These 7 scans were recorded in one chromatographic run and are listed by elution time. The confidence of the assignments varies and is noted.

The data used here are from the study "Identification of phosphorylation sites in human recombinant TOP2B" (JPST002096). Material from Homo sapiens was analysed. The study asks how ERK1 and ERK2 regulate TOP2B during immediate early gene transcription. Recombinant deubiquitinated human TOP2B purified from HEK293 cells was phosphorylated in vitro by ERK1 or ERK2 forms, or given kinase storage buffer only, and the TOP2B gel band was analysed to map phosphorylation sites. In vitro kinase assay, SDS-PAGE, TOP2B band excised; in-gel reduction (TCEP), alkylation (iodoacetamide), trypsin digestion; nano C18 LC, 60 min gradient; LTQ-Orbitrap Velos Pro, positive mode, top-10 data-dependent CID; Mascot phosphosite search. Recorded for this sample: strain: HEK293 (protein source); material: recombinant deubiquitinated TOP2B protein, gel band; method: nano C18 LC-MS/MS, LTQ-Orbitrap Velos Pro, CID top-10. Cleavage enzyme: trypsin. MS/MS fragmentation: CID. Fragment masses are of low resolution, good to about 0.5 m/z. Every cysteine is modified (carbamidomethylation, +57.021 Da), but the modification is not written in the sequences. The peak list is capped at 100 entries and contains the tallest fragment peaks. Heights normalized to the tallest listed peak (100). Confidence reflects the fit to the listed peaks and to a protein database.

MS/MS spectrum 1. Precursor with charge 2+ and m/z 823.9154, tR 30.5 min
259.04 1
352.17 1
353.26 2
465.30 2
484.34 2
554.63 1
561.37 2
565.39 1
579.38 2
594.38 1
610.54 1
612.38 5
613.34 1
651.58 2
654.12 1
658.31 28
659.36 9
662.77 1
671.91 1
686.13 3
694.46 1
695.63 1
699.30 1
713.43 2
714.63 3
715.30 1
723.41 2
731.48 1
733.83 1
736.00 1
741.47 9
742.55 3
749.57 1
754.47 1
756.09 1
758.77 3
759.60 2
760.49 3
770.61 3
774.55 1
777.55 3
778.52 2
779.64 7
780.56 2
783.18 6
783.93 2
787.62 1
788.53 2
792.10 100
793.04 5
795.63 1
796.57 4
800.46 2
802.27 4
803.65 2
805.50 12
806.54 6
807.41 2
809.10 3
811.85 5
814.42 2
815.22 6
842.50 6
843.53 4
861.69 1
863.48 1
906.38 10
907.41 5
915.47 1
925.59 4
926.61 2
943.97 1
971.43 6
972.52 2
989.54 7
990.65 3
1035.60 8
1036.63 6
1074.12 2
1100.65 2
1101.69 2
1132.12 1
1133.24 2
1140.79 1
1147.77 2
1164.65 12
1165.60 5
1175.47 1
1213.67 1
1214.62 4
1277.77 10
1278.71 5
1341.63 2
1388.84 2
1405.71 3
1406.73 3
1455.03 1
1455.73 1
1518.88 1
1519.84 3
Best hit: KLQLEETM[Oxidation]PS[Dehydrated]PYGR (0.80) / anything else (0.20)
Observed mass: 1645.816 Da
Peaks accounted for: 561.37 [y5], 658.31 [y6], 805.50 [y7], 906.38 [y8], 1035.60 [y9], 1164.65 [y10], 1277.77 [y11], 1405.71 [y12], 612.38 [b5], 741.47 [b6], 842.50 [b7], 989.54 [b8], 788.53 [y7-17], 353.26 [b3-17], 723.41 [b6-18], 971.43 [b8-18], 613.34 [b5 isotope], 659.36 [y6 isotope], 742.55 [b6 isotope], 806.54 [y7 isotope], 843.53 [b7 isotope], 907.41 [y8 isotope], 990.65 [b8 isotope], 1036.63 [y9 isotope], 1165.60 [y10 isotope], 1278.71 [y11 isotope], 1406.73 [y12 isotope]

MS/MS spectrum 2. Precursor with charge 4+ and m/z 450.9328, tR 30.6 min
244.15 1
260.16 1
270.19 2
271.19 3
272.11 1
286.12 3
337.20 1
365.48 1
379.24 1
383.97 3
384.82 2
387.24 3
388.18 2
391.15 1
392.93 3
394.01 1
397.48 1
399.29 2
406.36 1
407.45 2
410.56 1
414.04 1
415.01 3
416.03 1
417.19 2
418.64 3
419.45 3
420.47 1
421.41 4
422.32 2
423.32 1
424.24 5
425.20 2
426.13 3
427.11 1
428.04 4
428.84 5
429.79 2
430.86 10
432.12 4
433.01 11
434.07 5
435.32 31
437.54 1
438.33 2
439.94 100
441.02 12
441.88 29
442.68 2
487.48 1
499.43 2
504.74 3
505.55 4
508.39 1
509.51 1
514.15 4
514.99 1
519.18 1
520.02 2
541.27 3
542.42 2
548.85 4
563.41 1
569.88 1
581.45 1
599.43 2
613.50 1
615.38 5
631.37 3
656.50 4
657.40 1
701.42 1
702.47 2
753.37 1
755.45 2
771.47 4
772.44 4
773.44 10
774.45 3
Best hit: IM[Oxidation]IMTDQDQDGSHIK with an iron(III) ion in place of three protons (+52.911 Da) (unlocalised) (0.55) / IMIM[Oxidation]TDQDQDGSHIK, carrying an iron(III) ion in place of three protons (+52.911 Da) at an undetermined site (0.35)
The site of the modification is ambiguous.
Observed mass: 1799.702 Da
Peaks accounted for (best match): 656.50 [y6], 392.93 [y7^2+], 433.01 [y11^3+], 657.40 [y6 isotope]

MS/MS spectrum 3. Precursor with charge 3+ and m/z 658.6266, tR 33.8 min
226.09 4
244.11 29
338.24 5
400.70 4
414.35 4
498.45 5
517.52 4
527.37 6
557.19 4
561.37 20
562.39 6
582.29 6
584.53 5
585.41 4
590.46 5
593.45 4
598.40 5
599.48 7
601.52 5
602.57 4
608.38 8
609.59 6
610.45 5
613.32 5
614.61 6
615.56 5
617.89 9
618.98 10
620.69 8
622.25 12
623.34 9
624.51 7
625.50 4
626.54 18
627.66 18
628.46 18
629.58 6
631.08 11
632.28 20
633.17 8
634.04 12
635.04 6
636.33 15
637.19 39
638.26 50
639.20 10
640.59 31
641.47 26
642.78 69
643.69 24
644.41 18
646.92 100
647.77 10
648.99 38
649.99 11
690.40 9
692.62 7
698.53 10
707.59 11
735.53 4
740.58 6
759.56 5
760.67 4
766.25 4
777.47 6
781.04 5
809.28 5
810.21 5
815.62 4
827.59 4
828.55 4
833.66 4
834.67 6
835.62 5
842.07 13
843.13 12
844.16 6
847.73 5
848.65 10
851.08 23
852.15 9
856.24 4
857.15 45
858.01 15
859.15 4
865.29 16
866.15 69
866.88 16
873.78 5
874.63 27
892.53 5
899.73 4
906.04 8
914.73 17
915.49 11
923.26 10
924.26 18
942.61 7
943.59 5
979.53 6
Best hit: no peptide assigned
Observed mass: 1972.858 Da

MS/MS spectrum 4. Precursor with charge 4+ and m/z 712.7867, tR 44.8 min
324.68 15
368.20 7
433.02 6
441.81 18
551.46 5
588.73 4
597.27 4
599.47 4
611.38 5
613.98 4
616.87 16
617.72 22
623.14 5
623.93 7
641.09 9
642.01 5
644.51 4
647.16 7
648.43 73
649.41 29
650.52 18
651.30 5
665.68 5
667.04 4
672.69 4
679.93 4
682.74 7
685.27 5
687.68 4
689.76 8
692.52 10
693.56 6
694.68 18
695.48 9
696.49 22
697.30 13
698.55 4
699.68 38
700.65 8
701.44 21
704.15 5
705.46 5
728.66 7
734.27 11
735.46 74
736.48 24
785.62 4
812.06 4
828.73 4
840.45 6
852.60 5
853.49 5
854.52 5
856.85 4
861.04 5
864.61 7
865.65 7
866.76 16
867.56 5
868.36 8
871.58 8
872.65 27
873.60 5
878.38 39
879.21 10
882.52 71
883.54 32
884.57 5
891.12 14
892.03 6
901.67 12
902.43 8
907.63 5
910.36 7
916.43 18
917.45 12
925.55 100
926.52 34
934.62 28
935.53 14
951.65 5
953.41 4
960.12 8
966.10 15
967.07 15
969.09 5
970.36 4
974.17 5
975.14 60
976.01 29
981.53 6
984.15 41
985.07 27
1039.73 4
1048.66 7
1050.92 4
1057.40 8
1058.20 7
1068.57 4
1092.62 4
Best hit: SEDDSAKFDSNEEDSASVFSPSFGLK with an iron(III) ion in place of three protons (+52.911 Da); the site is not settled (0.40) / anything else (0.60)
Observed mass: 2847.118 Da
Peaks accounted for: 551.46 [y5], 648.43 [y6], 324.68 [y6^2+], 735.46 [y7], 882.52 [y8], 441.81 [y8^2+], 981.53 [y9], 1068.57 [y10], 878.38 [y24^3+], 689.76 [b12^2+], 891.12 [b16^2+], 934.62 [b17^2+], 984.15 [b18^2+], 1057.40 [b19^2+], 925.55 [b17-18^2+], 975.14 [b18-18^2+], 649.41 [y6 isotope], 736.48 [y7 isotope], 883.54 [y8 isotope]

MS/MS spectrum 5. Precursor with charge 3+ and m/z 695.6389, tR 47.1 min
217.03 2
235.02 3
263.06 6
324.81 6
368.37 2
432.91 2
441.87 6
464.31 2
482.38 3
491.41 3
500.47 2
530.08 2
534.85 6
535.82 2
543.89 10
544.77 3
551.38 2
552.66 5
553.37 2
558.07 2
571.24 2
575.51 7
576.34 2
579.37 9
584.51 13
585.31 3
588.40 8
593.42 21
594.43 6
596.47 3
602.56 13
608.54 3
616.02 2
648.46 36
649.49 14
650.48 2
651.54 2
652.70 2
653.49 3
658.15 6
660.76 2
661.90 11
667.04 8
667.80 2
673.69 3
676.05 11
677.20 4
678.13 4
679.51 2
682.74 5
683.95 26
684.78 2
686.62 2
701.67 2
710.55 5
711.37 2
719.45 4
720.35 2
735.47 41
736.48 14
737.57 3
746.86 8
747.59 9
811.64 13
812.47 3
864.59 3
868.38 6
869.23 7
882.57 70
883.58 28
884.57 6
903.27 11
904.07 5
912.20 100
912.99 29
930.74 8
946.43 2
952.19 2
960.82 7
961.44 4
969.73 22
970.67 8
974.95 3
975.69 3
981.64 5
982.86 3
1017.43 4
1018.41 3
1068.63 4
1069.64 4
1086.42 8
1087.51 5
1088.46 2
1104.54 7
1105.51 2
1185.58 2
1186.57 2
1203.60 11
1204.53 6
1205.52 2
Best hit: FDSNEEDSASVFSPSFGLK + a sodium ion in place of a proton (+21.982 Da) (site open) (0.90)
Observed mass: 2083.895 Da
Peaks accounted for: 551.38 [y5], 648.46 [y6], 735.47 [y7], 882.57 [y8], 981.64 [y9], 491.41 [y9^2+], 1068.63 [y10], 534.85 [y10^2+], 912.20 [y17^2+], 969.73 [y18^2+], 946.43 [b8], 1017.43 [b9], 1104.54 [b10], 1203.60 [b11], 602.56 [b11^2+], 676.05 [b12^2+], 1086.42 [b10-18], 543.89 [b10-18^2+], 667.04 [b12-18^2+], 593.42 [b11-18^2+ or b5], 811.64 [y15^2+ or b15^2+], 649.49 [y6 isotope], 736.48 [y7 isotope], 883.58 [y8 isotope], 1018.41 [b9 isotope], 1087.51 [b10-18 isotope], 1105.51 [b10 isotope], 1204.53 [b11 isotope]

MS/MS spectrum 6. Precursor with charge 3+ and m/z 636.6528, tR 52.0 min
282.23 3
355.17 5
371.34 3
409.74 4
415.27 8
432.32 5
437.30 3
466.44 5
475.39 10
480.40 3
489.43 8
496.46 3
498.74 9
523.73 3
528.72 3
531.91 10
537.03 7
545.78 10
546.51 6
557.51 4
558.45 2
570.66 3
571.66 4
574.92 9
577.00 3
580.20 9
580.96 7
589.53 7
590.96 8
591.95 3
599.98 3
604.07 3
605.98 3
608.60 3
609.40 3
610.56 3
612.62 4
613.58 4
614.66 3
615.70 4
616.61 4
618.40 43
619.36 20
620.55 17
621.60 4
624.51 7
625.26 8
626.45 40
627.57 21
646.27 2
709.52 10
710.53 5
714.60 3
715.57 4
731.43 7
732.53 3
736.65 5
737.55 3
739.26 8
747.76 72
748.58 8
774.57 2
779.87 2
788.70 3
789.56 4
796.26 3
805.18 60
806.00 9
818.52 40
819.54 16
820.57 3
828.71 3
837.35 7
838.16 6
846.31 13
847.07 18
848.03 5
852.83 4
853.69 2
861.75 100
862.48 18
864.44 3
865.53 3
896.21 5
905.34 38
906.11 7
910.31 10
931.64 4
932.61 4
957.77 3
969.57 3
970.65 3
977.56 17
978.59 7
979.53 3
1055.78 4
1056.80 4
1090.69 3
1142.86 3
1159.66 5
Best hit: VSIDPESNIISIWNNGK plus a sodium ion in place of a proton (+21.982 Da), site not determined (0.90)
Observed mass: 1906.937 Da
Peaks accounted for: 432.32 [y4], 618.40 [y5], 731.43 [y6], 818.52 [y7], 931.64 [y8], 580.20 [y10^2+], 747.76 [y13^2+], 805.18 [y14^2+], 861.75 [y15^2+], 905.34 [y16^2+], 864.44 [b8], 977.56 [b9], 489.43 [b9^2+], 1090.69 [b10], 545.78 [b10^2+], 739.26 [b13^2+], 619.36 [y5 isotope], 732.53 [y6 isotope], 819.54 [y7 isotope], 978.59 [b9 isotope]

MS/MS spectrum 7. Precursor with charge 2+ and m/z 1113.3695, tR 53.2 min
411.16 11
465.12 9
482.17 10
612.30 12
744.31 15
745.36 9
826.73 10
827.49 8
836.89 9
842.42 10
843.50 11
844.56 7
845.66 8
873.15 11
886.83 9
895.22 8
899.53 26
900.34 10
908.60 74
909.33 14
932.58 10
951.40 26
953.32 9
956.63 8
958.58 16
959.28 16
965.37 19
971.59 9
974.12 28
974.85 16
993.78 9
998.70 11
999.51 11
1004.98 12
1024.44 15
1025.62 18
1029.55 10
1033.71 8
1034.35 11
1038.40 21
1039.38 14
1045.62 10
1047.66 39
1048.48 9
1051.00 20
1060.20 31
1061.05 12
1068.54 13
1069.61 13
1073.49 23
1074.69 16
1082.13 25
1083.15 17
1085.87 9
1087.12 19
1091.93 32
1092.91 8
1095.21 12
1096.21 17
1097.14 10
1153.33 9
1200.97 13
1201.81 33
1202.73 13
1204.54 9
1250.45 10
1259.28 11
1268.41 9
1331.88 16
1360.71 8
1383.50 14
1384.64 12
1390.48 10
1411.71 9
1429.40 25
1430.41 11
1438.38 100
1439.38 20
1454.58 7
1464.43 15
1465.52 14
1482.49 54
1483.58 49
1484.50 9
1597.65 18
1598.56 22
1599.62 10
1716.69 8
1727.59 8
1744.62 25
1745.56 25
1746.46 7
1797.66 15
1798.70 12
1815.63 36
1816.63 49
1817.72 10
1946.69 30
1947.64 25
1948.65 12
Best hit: YFAESDEEEDDVDFAMFN plus an iron(III) ion in place of three protons (+52.911 Da), site not determined (0.90)
Observed mass: 2224.724 Da
Peaks accounted for: 411.16 [y3], 482.17 [y4], 744.31 [y6], 843.50 [y7], 958.58 [y8], 1073.49 [y9], 895.22 [b7], 1024.44 [b8], 1153.33 [b9], 1268.41 [b10], 1383.50 [b11], 1482.49 [b12], 1597.65 [b13], 1744.62 [b14], 1815.63 [b15], 1946.69 [b16], 612.30 [y5-17], 1250.45 [b10-18], 1464.43 [b12-18], 1797.66 [b15-18], 1454.58 [a12], 1716.69 [a14], 745.36 [y6 isotope], 844.56 [y7 isotope], 1384.64 [b11 isotope], 1465.52 [b12-18 isotope], 1483.58 [b12 isotope], 1598.56 [b13 isotope], 1745.56 [b14 isotope], 1798.70 [b15-18 isotope], 1816.63 [b15 isotope], 1947.64 [b16 isotope]